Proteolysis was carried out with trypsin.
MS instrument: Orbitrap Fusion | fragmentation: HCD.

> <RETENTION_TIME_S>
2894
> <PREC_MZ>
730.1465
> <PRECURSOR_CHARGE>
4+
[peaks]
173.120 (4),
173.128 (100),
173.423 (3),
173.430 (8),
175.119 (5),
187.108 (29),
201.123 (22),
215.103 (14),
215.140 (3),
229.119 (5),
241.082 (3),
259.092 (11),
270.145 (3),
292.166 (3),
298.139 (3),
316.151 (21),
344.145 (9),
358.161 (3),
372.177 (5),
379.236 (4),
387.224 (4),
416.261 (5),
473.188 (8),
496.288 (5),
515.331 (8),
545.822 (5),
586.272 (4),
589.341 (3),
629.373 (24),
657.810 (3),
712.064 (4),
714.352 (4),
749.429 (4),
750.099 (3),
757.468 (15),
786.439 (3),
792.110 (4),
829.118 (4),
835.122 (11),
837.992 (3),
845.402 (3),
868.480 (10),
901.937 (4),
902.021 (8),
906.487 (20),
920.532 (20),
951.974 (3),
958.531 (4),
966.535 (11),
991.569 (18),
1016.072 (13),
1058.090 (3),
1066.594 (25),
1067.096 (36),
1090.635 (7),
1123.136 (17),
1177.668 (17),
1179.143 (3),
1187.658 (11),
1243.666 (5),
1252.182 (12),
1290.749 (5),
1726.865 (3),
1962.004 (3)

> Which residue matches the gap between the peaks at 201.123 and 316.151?
gap=115.028; residue=aspartate (D); residue mass=115.027

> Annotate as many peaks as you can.
175.119 -> y1, 416.261 -> y4, 515.331 -> y5, 629.373 -> y6, 757.468 -> y7, 379.236 -> y7++, 920.532 -> y8, 991.569 -> y9, 496.288 -> y9++, 1090.635 -> y10, 545.822 -> y10++, 1177.668 -> y11, 589.341 -> y11++, 1290.749 -> y12, 902.021 -> y16++, 966.535 -> y17++, 1016.072 -> y18++, 1066.594 -> y19++, 1123.136 -> y20++, 1187.658 -> y21++, 792.110 -> y21+++, 1252.182 -> y22++, 835.122 -> y22+++, 906.487 -> y24+++, 201.123 -> b2, 316.151 -> b3, 1058.090 -> y19-NH3++, 1179.143 -> y21-NH3++, 1243.666 -> y22-NH3++, 298.139 -> b3-H2O, 173.128 -> a2, 187.108 -> int. SV, 215.103 -> int. VD, 215.140 -> int. LT, 229.119 -> int. VE, 241.082 -> int. EE-H2O, 259.092 -> int. EE, 292.166 -> int. YK, 344.145 -> int. DVE, 358.161 -> int. VEE, 372.177 -> int. EEL, 473.188 -> int. DVEE, 1067.096 -> y19++ 13C

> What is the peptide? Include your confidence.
{"TVDVEELTVEERNLLSVAYKNVIGAR": "99%"}